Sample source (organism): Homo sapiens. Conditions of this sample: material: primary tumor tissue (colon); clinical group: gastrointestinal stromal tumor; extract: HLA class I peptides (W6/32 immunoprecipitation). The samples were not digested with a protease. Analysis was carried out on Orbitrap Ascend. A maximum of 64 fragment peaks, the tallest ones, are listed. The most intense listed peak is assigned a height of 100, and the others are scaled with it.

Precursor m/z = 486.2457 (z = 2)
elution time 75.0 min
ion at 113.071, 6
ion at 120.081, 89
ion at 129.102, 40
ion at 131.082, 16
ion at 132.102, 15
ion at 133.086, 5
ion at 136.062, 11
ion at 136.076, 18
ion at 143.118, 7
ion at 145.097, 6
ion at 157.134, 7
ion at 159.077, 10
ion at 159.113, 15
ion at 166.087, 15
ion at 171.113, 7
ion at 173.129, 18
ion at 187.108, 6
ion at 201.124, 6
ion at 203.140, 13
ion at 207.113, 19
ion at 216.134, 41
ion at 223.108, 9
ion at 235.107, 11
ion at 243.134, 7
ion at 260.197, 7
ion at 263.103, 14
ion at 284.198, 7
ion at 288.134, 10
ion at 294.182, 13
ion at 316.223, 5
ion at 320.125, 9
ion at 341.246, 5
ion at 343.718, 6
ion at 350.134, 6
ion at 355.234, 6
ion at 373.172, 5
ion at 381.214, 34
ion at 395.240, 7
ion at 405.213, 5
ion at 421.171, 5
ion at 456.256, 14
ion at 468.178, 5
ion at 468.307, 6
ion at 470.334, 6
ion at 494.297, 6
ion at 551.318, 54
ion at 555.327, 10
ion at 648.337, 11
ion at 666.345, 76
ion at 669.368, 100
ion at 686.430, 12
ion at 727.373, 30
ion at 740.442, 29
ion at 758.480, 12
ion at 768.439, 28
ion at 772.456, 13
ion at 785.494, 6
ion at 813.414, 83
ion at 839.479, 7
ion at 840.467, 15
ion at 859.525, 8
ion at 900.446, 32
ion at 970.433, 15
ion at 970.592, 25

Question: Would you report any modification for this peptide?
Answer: Negative.

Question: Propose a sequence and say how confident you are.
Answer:
  ASFDGISKF [confident]

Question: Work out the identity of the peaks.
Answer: 166.087 [y1] | 294.182 [y2] | 381.214 [y3] | 494.297 [y4] | 551.318 [y5] | 666.345 [y6] | 813.414 [y7] | 900.446 [y8] | 159.077 [b2] | 421.171 [b4] | 648.337 [y6-H2O] | 288.134 [b3-H2O] | 131.082 [a2] | 320.125 [int(FDG)] | 350.134 [int(SFD)] | 373.172 [int(DGIS)] | 120.081 [imm F]

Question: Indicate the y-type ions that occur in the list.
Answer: y1, y2, y3, y4, y5, y6, y7 and y8.

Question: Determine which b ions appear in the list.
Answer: b2 and b4.

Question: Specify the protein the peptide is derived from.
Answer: Xaa-Pro dipeptidase (PEPD, P12955), residues 161 to 169.